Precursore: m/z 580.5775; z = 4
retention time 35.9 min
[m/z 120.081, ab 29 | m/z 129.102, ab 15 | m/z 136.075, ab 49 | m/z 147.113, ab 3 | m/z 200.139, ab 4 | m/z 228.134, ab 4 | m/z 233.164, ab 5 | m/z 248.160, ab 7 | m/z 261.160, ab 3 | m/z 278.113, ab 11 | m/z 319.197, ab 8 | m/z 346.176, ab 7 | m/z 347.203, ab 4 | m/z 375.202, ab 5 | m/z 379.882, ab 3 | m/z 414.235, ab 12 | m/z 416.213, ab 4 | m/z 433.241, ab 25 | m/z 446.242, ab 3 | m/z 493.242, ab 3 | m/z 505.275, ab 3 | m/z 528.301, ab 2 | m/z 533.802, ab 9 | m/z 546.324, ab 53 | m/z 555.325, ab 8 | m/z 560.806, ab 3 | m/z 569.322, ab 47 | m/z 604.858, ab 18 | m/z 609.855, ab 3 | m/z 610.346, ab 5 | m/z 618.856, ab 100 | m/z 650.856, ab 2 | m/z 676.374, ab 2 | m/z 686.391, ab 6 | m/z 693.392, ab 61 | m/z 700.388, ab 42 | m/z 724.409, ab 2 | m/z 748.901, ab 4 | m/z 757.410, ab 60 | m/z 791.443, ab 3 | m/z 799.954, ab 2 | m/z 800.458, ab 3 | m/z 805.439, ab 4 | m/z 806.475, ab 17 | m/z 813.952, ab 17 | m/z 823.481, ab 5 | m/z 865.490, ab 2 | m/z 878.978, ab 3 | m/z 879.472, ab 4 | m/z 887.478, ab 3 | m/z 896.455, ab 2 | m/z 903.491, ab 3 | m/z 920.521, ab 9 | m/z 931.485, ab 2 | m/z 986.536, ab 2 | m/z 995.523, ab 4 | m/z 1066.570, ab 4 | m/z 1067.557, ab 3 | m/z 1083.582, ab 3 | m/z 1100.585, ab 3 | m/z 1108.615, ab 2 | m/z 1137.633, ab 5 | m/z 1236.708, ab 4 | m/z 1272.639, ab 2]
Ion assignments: y1 +K = 147.113 | y2 +T = 248.160 | y3 +A = 319.197 | y4 +N = 433.241 | y5 +I = 546.324 | y6 +F = 693.392 | y6²⁺ = 347.203 | y7 +L = 806.475 | y8 +N = 920.521 | y9 +Y = 1083.582 | b4 = 414.235 | b10²⁺ = 533.802 | b11 +A = 1137.633 | b11²⁺ = 569.322 | b11³⁺ = 379.882 | b12 +V = 1236.708 | b12²⁺ = 618.856 | b13²⁺ +Y = 700.388 | b14²⁺ +N = 757.410 | b14³⁺ = 505.275 | b15²⁺ +L = 813.952 | b16²⁺ +F = 887.478 | y1-H2O = 129.102 | y4-NH3 = 416.213 | y8-NH3 = 903.491 | b11-NH3²⁺ = 560.806 | b12-H2O²⁺ = 609.855 | b12-NH3²⁺ = 610.346 | b14-NH3²⁺ = 748.901 | b15-NH3²⁺ = 805.439 | b16-NH3²⁺ = 878.978 | int(NL-CO) = 200.139 | int(NL) = 228.134 | int(LF-CO) = 233.164 | int(LF) = 261.160 | int(YN) = 278.113 | int(NLF) = 375.202 | int(FINA) = 446.242 | imm F = 120.081 | imm Y = 136.075
Candidate sequences:
1. KLGDKRPAAEAVYNLFINATK (prob. 99%)
PTMs: none | Explained intensity: 87% | Bonds covered: 12 of 20 | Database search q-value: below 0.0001 | Species: Akkermansia muciniphila | Order not fixed by the main ion series: K1-D4, K5-E10

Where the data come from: Biological source: Akkermansia muciniphila ATCC BAA-835. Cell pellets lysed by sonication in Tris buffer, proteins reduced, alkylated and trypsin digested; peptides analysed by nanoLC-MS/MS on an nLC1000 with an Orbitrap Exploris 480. Sample conditions: strain: MucT (ATCC BAA-835); material: cells; medium: basal medium; treatment: vehicle control; time: 12 h. Protein cleavage by trypsin. Spectra from Orbitrap Exploris 480, fragmentation method HCD.